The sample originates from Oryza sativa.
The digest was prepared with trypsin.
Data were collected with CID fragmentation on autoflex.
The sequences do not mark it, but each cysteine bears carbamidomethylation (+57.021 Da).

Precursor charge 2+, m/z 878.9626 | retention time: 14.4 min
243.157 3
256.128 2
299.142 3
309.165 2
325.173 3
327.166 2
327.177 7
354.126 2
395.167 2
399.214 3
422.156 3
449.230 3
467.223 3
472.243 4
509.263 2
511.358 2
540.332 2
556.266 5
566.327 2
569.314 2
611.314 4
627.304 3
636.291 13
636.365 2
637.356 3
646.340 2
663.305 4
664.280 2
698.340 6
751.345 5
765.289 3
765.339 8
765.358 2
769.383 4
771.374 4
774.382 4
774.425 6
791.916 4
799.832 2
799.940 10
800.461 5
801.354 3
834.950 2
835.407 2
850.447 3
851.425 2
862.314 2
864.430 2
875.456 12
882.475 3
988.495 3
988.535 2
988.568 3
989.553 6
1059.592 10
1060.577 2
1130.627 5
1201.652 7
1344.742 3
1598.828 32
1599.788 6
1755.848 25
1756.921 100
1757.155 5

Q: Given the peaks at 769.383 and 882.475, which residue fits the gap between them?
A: The separation is 113.092, consistent with leucine or isoleucine (L/I) at residue mass 113.084.

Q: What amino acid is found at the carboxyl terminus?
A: Arginine (R)

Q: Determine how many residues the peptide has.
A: 18 residues in total.

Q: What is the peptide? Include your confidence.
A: SAPASAAAAALTQDDLKR, probability 0.99

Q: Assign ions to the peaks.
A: 256.13 [b3] | 327.17 [b4] | 467.22 [b6-H2O] | 472.24 [int DDLK] | 556.27 [b7] | 627.30 [b8] | 646.34 [y5] | 698.34 [b9] | 769.38 [b10] | 774.43 [y6] | 791.92 [b17++] | 799.94 [y16++] | 875.46 [y7] | 882.48 [b11] | 988.54 [y8] | 1059.59 [y9] | 1130.63 [y10] | 1201.65 [y11] | 1598.83 [y16] | 1756.92 [precursor]

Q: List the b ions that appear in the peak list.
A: b3, b4, b7, b8, b9, b10, b11 and b17.